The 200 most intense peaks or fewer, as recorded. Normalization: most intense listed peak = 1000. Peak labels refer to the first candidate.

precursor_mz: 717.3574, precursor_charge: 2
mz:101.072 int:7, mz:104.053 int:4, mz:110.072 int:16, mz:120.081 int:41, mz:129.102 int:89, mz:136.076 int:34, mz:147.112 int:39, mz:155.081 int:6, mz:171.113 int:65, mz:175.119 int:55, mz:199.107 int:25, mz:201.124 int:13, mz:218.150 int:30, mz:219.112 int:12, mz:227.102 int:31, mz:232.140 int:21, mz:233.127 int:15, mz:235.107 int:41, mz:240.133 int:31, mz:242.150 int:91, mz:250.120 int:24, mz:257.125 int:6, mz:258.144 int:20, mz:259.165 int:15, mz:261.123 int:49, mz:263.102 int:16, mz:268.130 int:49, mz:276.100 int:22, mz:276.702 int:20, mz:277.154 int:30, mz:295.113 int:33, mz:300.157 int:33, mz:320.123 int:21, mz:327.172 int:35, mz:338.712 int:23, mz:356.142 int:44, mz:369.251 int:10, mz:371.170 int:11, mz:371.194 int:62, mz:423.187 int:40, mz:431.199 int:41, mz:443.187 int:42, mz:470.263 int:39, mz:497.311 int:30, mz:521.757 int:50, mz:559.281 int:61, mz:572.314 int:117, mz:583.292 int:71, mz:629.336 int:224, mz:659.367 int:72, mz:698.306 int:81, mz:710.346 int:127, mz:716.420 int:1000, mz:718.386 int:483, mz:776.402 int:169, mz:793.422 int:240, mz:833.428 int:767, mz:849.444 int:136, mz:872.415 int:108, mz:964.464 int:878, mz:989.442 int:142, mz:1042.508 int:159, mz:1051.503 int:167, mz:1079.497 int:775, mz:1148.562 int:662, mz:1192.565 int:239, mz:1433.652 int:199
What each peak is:
175.12,y_1 +R
572.31,y_6
629.34,y_7 +G
776.40,y_8 +F
833.43,y_9 +G
964.46,y_10 +M
1079.50,y_11 +D
1192.57,y_12 +L
171.11,b_2 +VA
242.15,b_3 +A
470.26,b_5 +LD
583.29,b_6-H2O
155.08,int. GP
300.16,int. ALD
371.19,int. AALD
431.20,int. ALDM
104.05,M immonium
120.08,F immonium
Peptide call: VAALDMGFGPSAAAR
Confidence: 90%
PTMs: none | Precursor mass error: -9.1 ppm | Matched intensity: 44% | Cleavages seen: 9 of 14 | Measured neutral mass: 1432.700 Da | Order not shown by the fragments: V1-A2, P10-A14

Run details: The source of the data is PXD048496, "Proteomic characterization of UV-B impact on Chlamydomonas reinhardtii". The sample was sourced from Chlamydomonas reinhardtii. Sample conditions: material: cells, membrane-enriched pellet; treatment: UV-B; time: 16 h; medium: High Salt Medium. Digestion of the proteins employed trypsin. Spectra from Q Exactive HF.